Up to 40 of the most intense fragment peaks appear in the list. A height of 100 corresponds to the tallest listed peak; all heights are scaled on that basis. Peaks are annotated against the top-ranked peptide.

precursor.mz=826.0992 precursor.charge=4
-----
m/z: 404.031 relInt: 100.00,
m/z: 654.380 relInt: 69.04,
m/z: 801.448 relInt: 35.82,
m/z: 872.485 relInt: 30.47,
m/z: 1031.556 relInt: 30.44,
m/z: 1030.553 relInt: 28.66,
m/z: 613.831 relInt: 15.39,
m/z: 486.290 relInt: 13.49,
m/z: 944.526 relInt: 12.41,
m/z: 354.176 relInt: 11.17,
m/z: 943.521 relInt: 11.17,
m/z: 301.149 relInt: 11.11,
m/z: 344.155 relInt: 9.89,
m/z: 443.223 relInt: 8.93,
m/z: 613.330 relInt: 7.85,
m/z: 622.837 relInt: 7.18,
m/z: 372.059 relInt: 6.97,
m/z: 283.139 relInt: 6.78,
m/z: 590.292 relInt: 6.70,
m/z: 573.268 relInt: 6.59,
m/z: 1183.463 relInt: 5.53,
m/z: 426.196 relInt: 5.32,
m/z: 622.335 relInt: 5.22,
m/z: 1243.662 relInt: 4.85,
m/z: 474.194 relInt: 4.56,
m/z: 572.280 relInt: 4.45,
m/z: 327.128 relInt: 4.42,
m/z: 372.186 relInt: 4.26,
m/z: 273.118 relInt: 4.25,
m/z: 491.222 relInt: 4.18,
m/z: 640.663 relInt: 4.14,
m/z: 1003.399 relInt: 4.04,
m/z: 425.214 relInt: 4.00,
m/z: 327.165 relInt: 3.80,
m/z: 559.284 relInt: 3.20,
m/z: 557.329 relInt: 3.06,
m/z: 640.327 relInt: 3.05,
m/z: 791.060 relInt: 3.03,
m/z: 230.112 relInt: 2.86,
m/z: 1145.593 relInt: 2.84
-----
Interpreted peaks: 1183.46 = y10 | 426.20 = y7++ | 1003.40 = b18++ | 559.28 = y5
Best match: KKDKDDDGGEDDDANC(cam)NLIC(cam)GDEYGPETR (confidence 0.60) or something else (confidence 0.40)

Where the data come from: Species in the dataset: Homo sapiens and Mus musculus. The protease here was trypsin. The instrument in this experiment was Q Exactive.